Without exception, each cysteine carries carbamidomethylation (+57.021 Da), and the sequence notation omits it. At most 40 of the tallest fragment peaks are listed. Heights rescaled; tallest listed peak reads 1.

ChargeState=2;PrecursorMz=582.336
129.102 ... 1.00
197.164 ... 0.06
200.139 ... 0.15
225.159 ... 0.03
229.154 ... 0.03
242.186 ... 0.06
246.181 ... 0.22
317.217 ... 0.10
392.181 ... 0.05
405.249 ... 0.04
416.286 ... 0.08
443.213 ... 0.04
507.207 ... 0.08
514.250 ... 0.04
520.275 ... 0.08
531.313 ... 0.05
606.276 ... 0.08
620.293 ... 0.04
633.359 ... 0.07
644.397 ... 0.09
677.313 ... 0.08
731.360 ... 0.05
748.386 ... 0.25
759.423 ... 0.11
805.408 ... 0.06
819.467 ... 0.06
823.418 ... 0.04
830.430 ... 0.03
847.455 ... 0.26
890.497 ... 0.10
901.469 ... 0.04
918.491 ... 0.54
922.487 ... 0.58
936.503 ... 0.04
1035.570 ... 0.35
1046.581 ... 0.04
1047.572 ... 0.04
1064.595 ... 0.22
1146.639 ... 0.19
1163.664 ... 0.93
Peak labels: {"p": 1163.66, "y8": 922.49, "b8": 918.49, "y9": 1035.57, "b7": 847.46, "b6": 748.39, "y2": 246.18, "internal-AK": 200.14, "y7": 759.42, "a8": 890.50, "y3": 317.22, "y6": 644.40, "b4": 520.28, "internal-YDID": 507.21, "y4": 416.29, "b5": 633.36, "b2": 242.19, "y5": 531.31, "b6-NH3": 731.36, "internal-LYD": 392.18, "internal-DIDV": 443.21, "b3": 405.25, "b8-NH3": 901.47, "b9": 1046.58, "y2-NH3": 229.15, "b2-NH3": 225.16, "b7-NH3": 830.43}
Proposed peptide: KLYDIDVAKV
Probability: 99%
Elemental formula: C54H90N12O16; Share of listed intensity explained: 70%; Cleavages seen: 9 of 9; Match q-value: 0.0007; Neutral mass: 1162.657 Da; Residues whose order the peaks leave open: none

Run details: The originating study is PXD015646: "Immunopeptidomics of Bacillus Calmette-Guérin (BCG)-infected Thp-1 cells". A protease was not used on the sample before the peptides were measured. The data come from Orbitrap Fusion Lumos.